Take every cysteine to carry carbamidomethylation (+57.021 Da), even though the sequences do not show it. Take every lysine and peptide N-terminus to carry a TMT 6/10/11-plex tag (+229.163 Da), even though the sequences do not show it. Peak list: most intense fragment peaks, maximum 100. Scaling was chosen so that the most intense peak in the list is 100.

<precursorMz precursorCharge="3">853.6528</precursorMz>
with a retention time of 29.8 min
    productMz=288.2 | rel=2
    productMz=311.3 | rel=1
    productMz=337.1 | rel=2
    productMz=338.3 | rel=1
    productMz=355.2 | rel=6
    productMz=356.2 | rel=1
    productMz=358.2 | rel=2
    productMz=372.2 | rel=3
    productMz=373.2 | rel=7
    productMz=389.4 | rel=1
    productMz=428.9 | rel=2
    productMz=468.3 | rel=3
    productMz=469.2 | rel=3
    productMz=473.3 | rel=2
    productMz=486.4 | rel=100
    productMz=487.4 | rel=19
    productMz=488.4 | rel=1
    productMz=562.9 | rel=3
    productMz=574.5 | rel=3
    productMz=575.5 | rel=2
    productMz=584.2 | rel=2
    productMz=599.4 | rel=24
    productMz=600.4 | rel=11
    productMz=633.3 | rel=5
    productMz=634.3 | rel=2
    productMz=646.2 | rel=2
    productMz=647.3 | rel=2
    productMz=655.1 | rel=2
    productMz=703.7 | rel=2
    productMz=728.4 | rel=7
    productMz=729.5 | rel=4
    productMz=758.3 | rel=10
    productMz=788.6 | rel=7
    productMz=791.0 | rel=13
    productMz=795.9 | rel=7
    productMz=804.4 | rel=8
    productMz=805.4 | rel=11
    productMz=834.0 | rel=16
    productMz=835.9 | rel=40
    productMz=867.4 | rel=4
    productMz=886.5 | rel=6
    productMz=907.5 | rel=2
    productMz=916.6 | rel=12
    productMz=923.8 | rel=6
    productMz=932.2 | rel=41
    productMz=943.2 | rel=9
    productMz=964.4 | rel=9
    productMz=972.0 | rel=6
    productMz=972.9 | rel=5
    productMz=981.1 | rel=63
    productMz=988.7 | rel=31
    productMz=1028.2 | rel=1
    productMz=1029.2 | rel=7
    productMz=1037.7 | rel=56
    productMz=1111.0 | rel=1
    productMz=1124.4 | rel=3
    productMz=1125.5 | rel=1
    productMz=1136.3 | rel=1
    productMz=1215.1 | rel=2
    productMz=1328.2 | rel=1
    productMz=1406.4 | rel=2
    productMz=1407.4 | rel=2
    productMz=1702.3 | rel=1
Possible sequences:
1. QDCCGNCS(+79.97)DS(+79.97)EEELPTRL: almost certain
Formula: C90[13C]4H154N27[15N]O45P2S3
Error: +0.0 ppm
Explained intensity: 68%
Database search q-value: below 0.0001
Protein: G protein-coupled receptor kinase 6 (GRK6, P43250)
Taxon: Homo sapiens
Precursor neutral mass: 2557.937 Da
Order taken from the database: Q1-D2, C4-N6, S10-E12, P15-L18
Fragment matches:
y4: 486.4
b13^2: 981.1
b14^2: 1037.7
b13-98^2: 932.2
b14-98^2: 988.7
y5: 599.4
y4 M+1: 487.4
b12^2: 916.6
y5 M+1: 600.4
b6: 964.4
y6: 728.4
b13-18^2: 972.0
b3: 633.3
b12-98^2: 867.4
y6 M+1: 729.5
y4-18: 468.3
y3-17: 372.2
b7: 1124.4
b8^2: 646.2
b9^2: 703.7
b12-18^2: 907.5
b3 M+1: 634.3
b2: 473.3
b9: 1406.4
b7 M+1: 1125.5

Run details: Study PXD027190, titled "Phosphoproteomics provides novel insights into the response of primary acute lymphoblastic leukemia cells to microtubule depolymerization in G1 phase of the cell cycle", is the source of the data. The sample was sourced from Homo sapiens. The sample: strain: ALL-5 primary acute lymphoblastic leukemia cells; material: cells (G1 phase, elutriated); health: acute lymphoblastic leukemia; medium: Iscove's Modified Dulbecco's Medium with supplements; extract: phosphopeptide enriched (TiO2 and Fe-NTA). The proteins underwent trypsin digestion. These spectra were measured on Orbitrap Fusion Lumos. Fragments were measured at unit resolution, so match them within 0.5 m/z.